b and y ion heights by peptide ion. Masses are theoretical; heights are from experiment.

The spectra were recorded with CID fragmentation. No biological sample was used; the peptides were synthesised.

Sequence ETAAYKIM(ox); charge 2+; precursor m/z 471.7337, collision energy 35
166.053 / 90 = y1; 231.098 / 40 = b2; 279.137 / 60 = y2; 302.135 / 20 = b3; 321.170 / 20 = y5 2+; 356.689 / 140 = y6 2+
373.172 / 40 = b4; 389.211 / 10 = b7 2+; 407.232 / 1000 = y3; 536.235 / 20 = b5; 570.296 / 560 = y4; 641.333 / 150 = y5
712.370 / 130 = y6; 777.414 / 40 = b7

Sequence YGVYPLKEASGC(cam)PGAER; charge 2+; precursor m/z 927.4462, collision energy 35
304.162 / 20 = y2; 320.160 / 110 = b3; 375.199 / 10 = y3; 432.220 / 10 = y4; 483.224 / 40 = b4; 511.271 / 10 = b9 2+
529.273 / 330 = y5; 580.277 / 20 = b5; 581.269 / 190 = y11 2+; 637.812 / 40 = y12 2+; 686.338 / 840 = y13 2+; 689.304 / 100 = y6
693.361 / 80 = b6; 740.350 / 10 = b14 2+; 746.325 / 320 = y7; 767.870 / 640 = y14 2+; 817.404 / 80 = y15 2+; 821.456 / 80 = b7
833.357 / 390 = y8; 845.914 / 50 = y16 2+; 904.394 / 680 = y9; 950.498 / 90 = b8; 1021.535 / 140 = b9; 1033.437 / 860 = y10
1108.567 / 80 = b10; 1161.532 / 410 = y11; 1165.589 / 30 = b11; 1274.616 / 110 = y12; 1325.620 / 130 = b12; 1371.669 / 1000 = y13
1534.732 / 50 = y14; 1550.731 / 20 = b15; 1679.773 / 50 = b16

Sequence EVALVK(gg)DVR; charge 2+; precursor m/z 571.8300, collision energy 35
175.119 / 90 = y1; 229.118 / 70 = b2; 274.187 / 1000 = y2; 300.155 / 160 = b3; 365.714 / 120 = y5 2+; 389.214 / 280 = y3
413.239 / 190 = b4; 422.256 / 170 = y6 2+; 435.240 / 10 = b7 2+; 457.775 / 600 = y7 2+; 507.309 / 70 = y8 2+; 512.308 / 200 = b5
631.352 / 900 = y4; 730.421 / 790 = y5; 754.446 / 100 = b6; 843.505 / 280 = y6; 869.473 / 540 = b7; 914.542 / 320 = y7
968.541 / 120 = b8; 1013.610 / 40 = y8

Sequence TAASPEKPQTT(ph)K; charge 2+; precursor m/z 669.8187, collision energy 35
244.129 / 180 = b3; 328.127 / 70 = y2; 331.161 / 390 = b4; 343.179 / 20 = b7 2+; 428.214 / 50 = b5; 429.174 / 30 = y3
455.735 / 410 = b9 2+; 504.742 / 340 = y8 2+; 548.258 / 380 = y9 2+; 557.233 / 260 = y4; 583.776 / 320 = y10 2+; 596.766 / 190 = b11 2+
619.295 / 460 = y11 2+; 654.286 / 970 = y5; 685.352 / 150 = b7; 782.404 / 390 = b8; 910.463 / 200 = b9; 911.423 / 190 = y7
1008.476 / 1000 = y8; 1011.511 / 170 = b10; 1095.508 / 150 = y9; 1192.525 / 90 = b11

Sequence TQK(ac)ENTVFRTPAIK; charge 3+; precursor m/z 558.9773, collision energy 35
230.114 / 80 = b2; 400.219 / 40 = b3; 416.756 / 10 = y7 2+; 428.287 / 10 = y4; 466.290 / 10 = y8 2+; 516.814 / 10 = y9 2+
529.334 / 10 = y5; 573.799 / 70 = b9 2+; 638.356 / 250 = y11 2+; 672.849 / 30 = b11 2+; 685.436 / 10 = y6; 708.367 / 20 = b12 2+
723.409 / 1000 = y12 2+; 764.910 / 20 = b13 2+; 787.438 / 20 = y13 2+; 832.504 / 10 = y7

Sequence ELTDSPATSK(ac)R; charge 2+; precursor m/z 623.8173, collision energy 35
243.134 / 40 = b2; 344.182 / 20 = b3; 345.224 / 60 = y2; 351.201 / 50 = y6 2+; 394.717 / 70 = y7 2+; 432.257 / 270 = y3
452.230 / 10 = y8 2+; 459.209 / 30 = b4; 502.754 / 110 = y9 2+; 533.304 / 220 = y4; 546.241 / 130 = b5; 559.296 / 20 = y10 2+
604.341 / 60 = y5; 701.394 / 1000 = y6; 714.330 / 20 = b7; 788.426 / 240 = y7; 815.378 / 30 = b8; 903.453 / 130 = y8
1004.501 / 150 = y9; 1072.516 / 10 = b10

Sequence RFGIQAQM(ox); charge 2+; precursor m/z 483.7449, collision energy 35
166.053 / 400 = y1; 294.112 / 240 = y2; 301.674 / 10 = b5 2+; 304.177 / 80 = b2; 337.193 / 50 = b6 2+; 361.198 / 40 = b3
365.149 / 450 = y3; 401.222 / 80 = b7 2+; 474.282 / 730 = b4; 493.208 / 190 = y4; 602.341 / 810 = b5; 606.292 / 30 = y5
663.313 / 60 = y6; 673.378 / 530 = b6; 801.437 / 1000 = b7

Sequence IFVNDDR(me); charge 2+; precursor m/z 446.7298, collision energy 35
189.135 / 10 = y1; 261.160 / 450 = b2; 304.162 / 90 = y2; 316.654 / 20 = y5 2+; 360.228 / 90 = b3; 390.188 / 50 = y6 2+
419.188 / 30 = y3; 474.271 / 10 = b4; 533.231 / 270 = y4; 589.298 / 60 = b5; 632.300 / 1000 = y5; 704.325 / 10 = b6
779.368 / 80 = y6

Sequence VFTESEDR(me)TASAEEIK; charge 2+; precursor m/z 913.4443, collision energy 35
260.197 / 50 = y2; 348.192 / 20 = b3; 389.239 / 110 = y3; 424.722 / 20 = y8 2+; 477.234 / 30 = b4; 509.780 / 90 = y9 2+
518.282 / 90 = y4; 564.266 / 20 = b5; 567.293 / 60 = y10 2+; 575.772 / 30 = b10 2+; 589.319 / 110 = y5; 619.288 / 30 = b11 2+
631.815 / 40 = y11 2+; 654.807 / 50 = b12 2+; 675.331 / 360 = y12 2+; 676.351 / 220 = y6; 693.309 / 40 = b6; 719.328 / 140 = b13 2+
739.852 / 110 = y13 2+; 747.388 / 90 = y7; 783.850 / 250 = b14 2+; 790.376 / 390 = y14 2+; 808.336 / 280 = b7; 840.392 / 40 = b15 2+
848.436 / 160 = y8; 863.910 / 120 = y15 2+; 978.453 / 80 = b8; 1018.553 / 800 = y9; 1079.500 / 130 = b9; 1133.580 / 160 = y10
1150.537 / 470 = b10; 1237.570 / 190 = b11; 1262.622 / 30 = y11; 1308.607 / 320 = b12; 1349.654 / 90 = y12; 1437.649 / 400 = b13
1478.697 / 30 = y13; 1566.692 / 1000 = b14; 1579.745 / 60 = y14; 1679.776 / 350 = b15

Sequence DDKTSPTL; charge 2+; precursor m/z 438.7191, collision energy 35
132.102 / 177 = y1; 231.061 / 177 = b2; 233.150 / 59 = y2; 330.202 / 529 = y3; 359.156 / 177 = b3; 373.172 / 471 = b7 2+
381.206 / 412 = y7 2+; 417.234 / 235 = y4; 460.204 / 118 = b4; 518.282 / 177 = y5; 547.236 / 471 = b5; 644.289 / 59 = b6
646.377 / 294 = y6; 745.336 / 1000 = b7

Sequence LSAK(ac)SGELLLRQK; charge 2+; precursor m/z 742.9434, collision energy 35
272.160 / 20 = b3; 275.171 / 60 = y2; 293.663 / 30 = b6 2+; 358.185 / 30 = b7 2+; 385.766 / 10 = y6 2+; 414.727 / 110 = b8 2+
431.272 / 440 = y3; 442.266 / 140 = b4; 478.798 / 20 = y8 2+; 522.314 / 40 = y9 2+; 529.298 / 100 = b5; 544.357 / 540 = y4
586.320 / 20 = b6; 605.861 / 90 = b11 2+; 607.367 / 480 = y10 2+; 642.885 / 530 = y11 2+; 657.441 / 430 = y5; 669.891 / 140 = b12 2+
686.401 / 370 = y12 2+; 715.362 / 180 = b7; 770.525 / 410 = y6; 828.446 / 170 = b8; 899.567 / 130 = y7; 941.530 / 140 = b9
956.589 / 590 = y8; 1043.621 / 1000 = y9; 1054.614 / 80 = b10; 1210.715 / 300 = b11; 1213.726 / 110 = y10; 1284.763 / 50 = y11
1338.774 / 110 = b12

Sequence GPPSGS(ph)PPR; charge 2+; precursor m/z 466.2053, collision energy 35
155.081 / 200 = b2; 175.119 / 10 = y1; 252.134 / 60 = b3; 272.172 / 10 = y2; 339.166 / 100 = b4; 340.642 / 50 = y6 2+
369.224 / 270 = y3; 389.168 / 300 = y7 2+; 396.188 / 40 = b5; 437.695 / 90 = y8 2+; 536.223 / 30 = y4; 563.186 / 20 = b6
593.244 / 150 = y5; 680.276 / 170 = y6; 777.329 / 1000 = y7

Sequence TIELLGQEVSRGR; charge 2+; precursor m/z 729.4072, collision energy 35
215.139 / 139 = b2; 232.140 / 111 = y2; 344.182 / 361 = b3; 388.242 / 42 = y3; 416.225 / 42 = y7 2+; 444.736 / 111 = y8 2+
457.266 / 292 = b4; 475.274 / 69 = y4; 501.278 / 111 = y9 2+; 557.820 / 1000 = y10 2+; 570.350 / 69 = b5; 574.342 / 361 = y5
613.841 / 97 = b11 2+; 622.341 / 278 = y11 2+; 627.371 / 69 = b6; 642.351 / 42 = b12 2+; 678.883 / 153 = y12 2+; 703.385 / 167 = y6
755.430 / 56 = b7; 831.443 / 56 = y7; 884.472 / 111 = b8; 888.465 / 319 = y8; 983.541 / 153 = b9; 1001.549 / 111 = y9
1070.573 / 14 = b10; 1114.633 / 42 = y10; 1226.674 / 389 = b11; 1243.675 / 42 = y11; 1283.695 / 153 = b12

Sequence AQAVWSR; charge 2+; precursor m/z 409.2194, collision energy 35
200.103 / 410 = b2; 262.151 / 60 = y2; 271.140 / 220 = b3; 370.208 / 170 = b4; 373.701 / 40 = y6 2+; 448.230 / 310 = y3
547.299 / 300 = y4; 556.288 / 30 = b5; 618.336 / 1000 = y5